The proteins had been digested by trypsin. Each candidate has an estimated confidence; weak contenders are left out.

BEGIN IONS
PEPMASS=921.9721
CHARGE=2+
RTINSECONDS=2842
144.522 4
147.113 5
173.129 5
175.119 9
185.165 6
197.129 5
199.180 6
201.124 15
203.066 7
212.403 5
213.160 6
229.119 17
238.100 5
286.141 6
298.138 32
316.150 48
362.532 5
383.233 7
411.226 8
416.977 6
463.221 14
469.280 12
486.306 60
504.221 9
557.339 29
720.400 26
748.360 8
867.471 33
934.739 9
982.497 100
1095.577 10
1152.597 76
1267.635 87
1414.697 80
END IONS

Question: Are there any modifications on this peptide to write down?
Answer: None.

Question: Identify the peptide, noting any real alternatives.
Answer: IDSLFDGIDFYAPITR
How sure: 0.99

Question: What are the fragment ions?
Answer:
y8 982.497
y11 1267.635
y12 1414.697
y10 1152.597
y4 486.306
b3 316.150
y7 867.471
b3-H2O 298.138
y5 557.339
y6 720.400
b2 229.119
a2 201.124
internal DSLF 463.221
y4-NH3 469.280
y9 1095.577
y1 175.119
b7 748.360
b4-H2O 411.226
internal DS 203.066
internal DGI 286.141

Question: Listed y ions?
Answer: y1, y4, y5, y6, y7, y8, y9, y10, y11 and y12.

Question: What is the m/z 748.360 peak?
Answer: That peak, m/z 748.360, is b7: the first 7 residues (IDSLFDG), charge 1+.

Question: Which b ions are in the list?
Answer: b2, b3 and b7.

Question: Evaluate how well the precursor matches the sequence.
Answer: Calculation gives m/z 921.9673, hence an error of +5.3 ppm.